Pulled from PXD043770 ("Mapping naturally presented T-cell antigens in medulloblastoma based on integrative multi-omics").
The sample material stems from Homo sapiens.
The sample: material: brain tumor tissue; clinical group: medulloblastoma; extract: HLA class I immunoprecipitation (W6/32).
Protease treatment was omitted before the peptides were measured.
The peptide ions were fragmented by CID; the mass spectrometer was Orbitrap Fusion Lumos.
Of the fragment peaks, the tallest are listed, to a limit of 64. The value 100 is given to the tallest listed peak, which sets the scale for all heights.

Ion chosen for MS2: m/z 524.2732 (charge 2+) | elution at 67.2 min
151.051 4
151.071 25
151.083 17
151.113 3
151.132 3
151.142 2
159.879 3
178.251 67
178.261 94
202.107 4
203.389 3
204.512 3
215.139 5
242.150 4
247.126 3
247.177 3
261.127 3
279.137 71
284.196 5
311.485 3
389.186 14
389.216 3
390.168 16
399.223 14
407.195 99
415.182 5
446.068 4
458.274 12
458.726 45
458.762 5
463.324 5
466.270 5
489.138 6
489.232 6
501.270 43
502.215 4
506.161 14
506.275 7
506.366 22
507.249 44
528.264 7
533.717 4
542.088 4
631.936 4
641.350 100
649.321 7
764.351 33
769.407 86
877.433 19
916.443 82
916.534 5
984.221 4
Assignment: AVIDEIQM[+15.9949]I (99%)
Modifications: oxidation on M8
Molecular formula: C45H78N10O16S
Calculated monoisotopic mass: 1046.5318 Da
Mass error: +0.0 ppm
Explained intensity: 54%
Backbone bonds with an ion: 7 of 8
From protein: ATP-dependent RNA helicase SUPV3L1, mitochondrial (SUPV3L1, Q8IYB8)
Protein positions: 288-296
Organism: Homo sapiens
Residues the ladder does not order: A1-V2
What each peak is:
ion	m/z
b6+	641.350
y3+	407.195
b7+	769.407
b8+	916.443
y2+	279.137
y6+	764.351
y7+	877.433
y3-NH3+	390.168
y3-H2O+	389.186
b4+	399.223
y5+	649.321
b5+	528.264
y2-CH4SO+	215.139
b3+	284.196
internal IQ	242.150
y2-H2O+	261.127